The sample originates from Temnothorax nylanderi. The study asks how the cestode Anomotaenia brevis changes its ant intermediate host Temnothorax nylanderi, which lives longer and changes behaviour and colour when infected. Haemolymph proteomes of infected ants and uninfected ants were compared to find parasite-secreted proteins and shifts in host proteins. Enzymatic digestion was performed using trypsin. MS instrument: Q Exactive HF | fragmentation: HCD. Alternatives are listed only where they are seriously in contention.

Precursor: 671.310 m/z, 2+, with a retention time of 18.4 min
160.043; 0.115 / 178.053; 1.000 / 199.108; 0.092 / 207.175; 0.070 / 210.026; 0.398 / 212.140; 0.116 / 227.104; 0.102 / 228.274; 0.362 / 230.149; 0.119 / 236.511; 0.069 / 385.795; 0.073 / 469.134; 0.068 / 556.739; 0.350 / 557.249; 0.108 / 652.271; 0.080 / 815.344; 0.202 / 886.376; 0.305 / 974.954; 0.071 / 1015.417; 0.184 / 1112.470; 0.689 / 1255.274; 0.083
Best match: TKPEAYC(+57.02)STER 99%
Chemical formula: C55H88N16O21S | Calculated mass: 1340.6031 Da | Backbone bonds with an ion: 5 of 10 | Protein: Xylulose kinase (DBV15_11805, A0A4S2KEL4) | Protein positions: 89-99 | Order not fixed by the main ion series: T1-K2, C7-R11
Peak identities: 1112.47 (y9); 556.74 (y9^2); 886.38 (y7); 815.34 (y6); 1015.42 (y8); 230.15 (b2); 212.14 (b2-18); 227.10 (internal PE); 199.11 (internal PE-28); 652.27 (y5)